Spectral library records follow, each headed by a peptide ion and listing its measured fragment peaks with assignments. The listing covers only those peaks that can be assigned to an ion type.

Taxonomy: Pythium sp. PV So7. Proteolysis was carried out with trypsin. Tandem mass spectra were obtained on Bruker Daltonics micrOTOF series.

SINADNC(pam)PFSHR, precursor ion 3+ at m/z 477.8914
322.170 | 2 (y5^2); 386.210 | 5 (b4); 399.204 | 11 (y3); 515.218 | 3 (y8-NH3^2); 546.279 | 7 (y4)
626.304 | 5 (y5-NH3); 643.330 | 68 (y5); 800.350 | 2 (y6-NH3); 817.378 | 17 (y6); 931.422 | 16 (y7)
1046.455 | 26 (y8); 1117.493 | 19 (y9); 1214.517 | 30 (y10-NH3); 1231.531 | 100 (y10)
Confidence: high